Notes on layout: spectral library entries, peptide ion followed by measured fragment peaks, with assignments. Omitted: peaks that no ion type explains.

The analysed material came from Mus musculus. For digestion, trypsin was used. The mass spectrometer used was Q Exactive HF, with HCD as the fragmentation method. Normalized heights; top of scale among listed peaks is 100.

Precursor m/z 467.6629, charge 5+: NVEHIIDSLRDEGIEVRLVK
543.638 (100) y14^3
214.119 (57) b2
186.124 (48) a2
147.113 (45) y1
505.295 (41) y13^3
129.102 (38) y1-H2O
307.721 (35) y5^2
589.325 (35) b10^2
130.086 (34) y1-NH3
814.955 (26) y14^2
581.332 (23) y15^3
110.072 (22) Imm-H
619.024 (18) y16^3
743.482 (18) y6
197.093 (17) b2-NH3
757.436 (15) y13^2
102.055 (12) Imm-E
871.492 (12) y15^2
664.713 (11) y17^3
Estimated probability: 0.99

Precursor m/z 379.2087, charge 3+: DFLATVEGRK
235.108 (100) a2
120.081 (58) Imm-F
129.103 (40) y1-H2O
489.279 (39) y4
689.394 (35) y6
147.113 (30) y1
157.134 (28) internal-LA-CO
588.350 (27) y5
130.086 (23) y1-NH3
345.201 (21) y6^2
185.129 (20) internal-LA
760.435 (16) y7
173.129 (15) internal-TV-CO
360.236 (14) y3
268.166 (14) internal-LAT-H2O
263.103 (13) b2
286.177 (11) internal-LAT
173.093 (11) internal-AT
437.263 (10) y8^2
294.678 (8) y5^2
145.098 (7) internal-AT-CO
371.716 (6) y7-H2O^2
201.124 (6) internal-TV
336.198 (5) y6-H2O^2
183.113 (5) internal-TV-H2O
428.258 (5) y8-H2O^2
155.082 (3) internal-AT-H2O
102.056 (3) Imm-E
Estimated probability: 0.99

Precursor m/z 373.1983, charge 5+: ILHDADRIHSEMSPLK
147.113 (100) y1
129.102 (55) y1-H2O
130.086 (48) y1-NH3
110.072 (48) Imm-H
357.250 (31) y3
199.181 (30) a2
104.053 (28) Imm-M
260.197 (26) y2
253.093 (25) internal-HD
429.887 (24) b11^3
183.149 (23) internal-PL-CO
644.323 (21) b11^2
179.128 (21) y3^2
102.055 (20) Imm-E
444.283 (13) y4
227.176 (11) b2
536.289 (10) b9^2
251.151 (10) internal-LH
211.144 (9) internal-PL
579.805 (9) b10^2
570.801 (8) b10-H2O^2
635.821 (7) b11-H2O^2 isotope
635.325 (7) b11-H2O^2
386.873 (6) b10^3
Estimated probability: 0.99